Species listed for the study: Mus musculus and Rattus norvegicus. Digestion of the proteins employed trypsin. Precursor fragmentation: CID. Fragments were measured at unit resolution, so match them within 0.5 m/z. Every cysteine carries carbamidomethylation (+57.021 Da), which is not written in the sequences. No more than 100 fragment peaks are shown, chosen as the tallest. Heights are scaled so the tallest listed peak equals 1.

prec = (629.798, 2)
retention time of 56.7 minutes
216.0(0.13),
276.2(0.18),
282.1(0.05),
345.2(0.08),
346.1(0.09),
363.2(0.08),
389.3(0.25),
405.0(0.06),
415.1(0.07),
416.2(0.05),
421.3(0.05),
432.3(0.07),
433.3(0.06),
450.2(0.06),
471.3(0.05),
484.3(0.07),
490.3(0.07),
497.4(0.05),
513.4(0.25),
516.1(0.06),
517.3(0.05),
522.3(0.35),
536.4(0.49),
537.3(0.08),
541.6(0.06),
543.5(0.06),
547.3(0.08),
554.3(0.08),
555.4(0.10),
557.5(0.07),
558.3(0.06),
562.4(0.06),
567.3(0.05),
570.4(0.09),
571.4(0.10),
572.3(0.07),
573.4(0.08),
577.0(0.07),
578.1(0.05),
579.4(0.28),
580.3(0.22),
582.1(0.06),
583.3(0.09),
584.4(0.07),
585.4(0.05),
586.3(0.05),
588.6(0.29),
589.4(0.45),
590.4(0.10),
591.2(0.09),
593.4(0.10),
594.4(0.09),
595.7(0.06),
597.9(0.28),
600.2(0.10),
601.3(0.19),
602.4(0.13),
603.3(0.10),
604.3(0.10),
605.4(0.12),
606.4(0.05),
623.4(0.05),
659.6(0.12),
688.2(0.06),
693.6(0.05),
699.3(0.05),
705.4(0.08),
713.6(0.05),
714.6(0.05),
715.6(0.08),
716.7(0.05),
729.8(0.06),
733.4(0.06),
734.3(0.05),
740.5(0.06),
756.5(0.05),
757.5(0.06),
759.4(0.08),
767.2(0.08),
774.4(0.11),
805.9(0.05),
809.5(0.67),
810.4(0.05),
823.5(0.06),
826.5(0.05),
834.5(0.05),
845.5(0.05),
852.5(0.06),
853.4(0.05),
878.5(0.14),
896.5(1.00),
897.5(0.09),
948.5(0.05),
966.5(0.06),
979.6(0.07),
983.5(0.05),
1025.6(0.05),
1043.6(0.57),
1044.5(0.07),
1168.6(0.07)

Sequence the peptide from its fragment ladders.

Precursor m/z 629.798, charge 2+, neutral mass 1257.581 Da.

y series, reading in from the C-terminus, initial value water plus a proton (19.018):
y2 276.2: +257.2 = a gap that may be A + W, or C(+57.02) + P, or E + K/Q, or R + T (this step gives no order)
y3 389.3: +113.1 = L/I
y4 536.4: +147.1 = F
y5 623.4: +87.0 = S
y6 809.5: +186.1 = W
y7 896.5: +87.0 = S
y8 1043.6: +147.1 = maybe F, or M(+15.99)
Mass difference, last y ion to MH+: 215.0 = a gap that may be K/Q + S, or N + T (this step gives no order)

Reading the b ions from the N-terminus, with a proton (1.007) as the start:
b2 216.0: +215.0 = a gap that may be K/Q + S, or N + T (this step gives no order)
b3 363.2: +147.2 = maybe F, or M(+15.99)
b4 450.2: +87.0 = S
b? 983.5: +533.3 = an open gap
End of the b ladder to MH+ - H2O: 257.1 = a gap that may be A + W, or C(+57.02) + P, or E + K/Q, or R + T (this step gives no order)

From these steps alone: <215.0><147.2>SWSFL<257.2>. Each L may be isoleucine.

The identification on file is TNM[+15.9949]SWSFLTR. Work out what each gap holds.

The gap of 215.0 is TN, calculated 215.091.
The gap of 147.2 is M[+15.9949], calculated 147.035.
The gap of 257.2 is TR, calculated 257.149.
Total: 1257.581 Da calculated, 1257.581 Da from the precursor.

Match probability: 99%
Annotated peaks:
| m/z | ion |
|---|---|
| 216.0 | b2 |
| 276.2 | y2 |
| 345.2 | b3-H2O |
| 346.1 | b3-NH3 |
| 363.2 | b3 |
| 389.3 | y3 |
| 450.2 | b4 |
| 513.4 | y8-H2O++ |
| 522.3 | y8++ |
| 536.4 | y4 |
| 537.3 | y4 isotope |
| 579.4 | y9++ |
| 605.4 | y5-H2O |
| 623.4 | y5 |
| 705.4 | b6-H2O |
| 809.5 | y6 |
| 810.4 | y6 isotope |
| 852.5 | b7-H2O |
| 878.5 | y7-H2O |
| 896.5 | y7 |
| 897.5 | y7 isotope |
| 966.5 | b8-NH3 |
| 983.5 | b8 |
| 1025.6 | y8-H2O |
| 1043.6 | y8 |
| 1044.5 | y8 isotope |